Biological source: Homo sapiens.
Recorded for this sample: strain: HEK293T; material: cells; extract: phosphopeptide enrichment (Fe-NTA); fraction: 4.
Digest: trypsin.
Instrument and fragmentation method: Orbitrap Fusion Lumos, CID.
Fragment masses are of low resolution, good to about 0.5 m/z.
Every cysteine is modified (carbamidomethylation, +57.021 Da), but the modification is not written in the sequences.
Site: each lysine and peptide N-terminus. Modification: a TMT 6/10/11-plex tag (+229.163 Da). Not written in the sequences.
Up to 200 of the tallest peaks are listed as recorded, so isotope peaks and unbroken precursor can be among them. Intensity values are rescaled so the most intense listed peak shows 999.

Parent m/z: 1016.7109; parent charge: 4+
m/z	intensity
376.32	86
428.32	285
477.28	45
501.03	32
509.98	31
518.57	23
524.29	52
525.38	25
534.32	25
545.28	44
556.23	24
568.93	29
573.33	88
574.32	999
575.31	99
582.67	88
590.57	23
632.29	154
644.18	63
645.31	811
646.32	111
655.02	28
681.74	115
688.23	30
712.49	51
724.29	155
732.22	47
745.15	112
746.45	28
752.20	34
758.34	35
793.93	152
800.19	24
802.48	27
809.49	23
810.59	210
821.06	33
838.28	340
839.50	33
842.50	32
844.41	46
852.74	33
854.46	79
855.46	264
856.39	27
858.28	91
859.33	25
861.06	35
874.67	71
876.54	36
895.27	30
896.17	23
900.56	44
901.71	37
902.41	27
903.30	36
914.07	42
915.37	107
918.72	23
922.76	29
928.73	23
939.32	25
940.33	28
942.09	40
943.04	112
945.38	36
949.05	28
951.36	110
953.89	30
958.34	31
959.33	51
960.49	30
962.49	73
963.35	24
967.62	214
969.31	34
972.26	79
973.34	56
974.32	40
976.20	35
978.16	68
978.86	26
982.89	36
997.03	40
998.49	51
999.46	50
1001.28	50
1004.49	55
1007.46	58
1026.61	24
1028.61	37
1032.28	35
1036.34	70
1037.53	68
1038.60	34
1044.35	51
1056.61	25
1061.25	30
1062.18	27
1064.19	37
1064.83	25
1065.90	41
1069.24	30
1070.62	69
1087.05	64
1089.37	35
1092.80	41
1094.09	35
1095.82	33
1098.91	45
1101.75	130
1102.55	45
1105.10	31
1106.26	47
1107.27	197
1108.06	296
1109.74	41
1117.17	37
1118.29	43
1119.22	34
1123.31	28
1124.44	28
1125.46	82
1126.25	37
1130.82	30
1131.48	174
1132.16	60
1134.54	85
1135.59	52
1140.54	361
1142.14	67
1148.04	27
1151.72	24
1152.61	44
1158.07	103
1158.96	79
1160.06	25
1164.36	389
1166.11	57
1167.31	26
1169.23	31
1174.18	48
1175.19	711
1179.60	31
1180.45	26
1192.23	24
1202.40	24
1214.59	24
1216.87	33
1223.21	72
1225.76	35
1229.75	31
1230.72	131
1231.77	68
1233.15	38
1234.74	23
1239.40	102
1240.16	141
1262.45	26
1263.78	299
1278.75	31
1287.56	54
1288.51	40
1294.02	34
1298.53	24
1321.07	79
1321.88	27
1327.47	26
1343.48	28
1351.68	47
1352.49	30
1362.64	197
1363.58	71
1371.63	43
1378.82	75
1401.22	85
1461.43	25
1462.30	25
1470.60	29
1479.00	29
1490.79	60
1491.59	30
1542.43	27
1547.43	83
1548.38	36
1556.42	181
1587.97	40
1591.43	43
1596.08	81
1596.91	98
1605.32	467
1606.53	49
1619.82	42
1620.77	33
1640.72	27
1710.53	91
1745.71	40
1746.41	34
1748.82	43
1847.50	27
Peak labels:
ion	m/z
y1 +K	376.32
y2 +T	477.28
y3 +P	574.32
y4 +A	645.31
y5 +I	758.34
y6 +P	855.46
y6^2+	428.32
y8 +GN	1026.61
y12^2+	793.93
y13^2+ +E	858.28
y14^2+ +L	915.37
y22^2+	1401.22
b2 +YM	524.29
b4 +AE	724.29
b5 +N	838.28
b7 +PT	1036.34
b9 +AG	1164.36
b9^2+	582.67
b10^2+ +V	632.29
b11 +V	1362.64
b11^2+	681.74
b14 +QEE	1748.82
b19^2+	1175.19
b20^2+ +E	1239.40
b26^2+	1605.32
b28^2+ +PI	1710.53
b20-H2O^2+	1230.72
b26-H2O^2+	1596.08
y3 isotope	575.31
y4 isotope	646.32
y6 isotope	856.39
b11 isotope	1363.58
Call: YMAENPTAGVVQEEEEDNLEYDS(+79.97)DGNPIAPTK (prob. 98%)
Formula: C165[13C]8H266N39[15N]2O67PS | Calculated monoisotopic mass: 4062.8335 Da | Share of listed intensity explained: 42% | Cleavages seen: 18 of 31 | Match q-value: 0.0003 | Taxon: Homo sapiens | Measured neutral mass: 4062.814 Da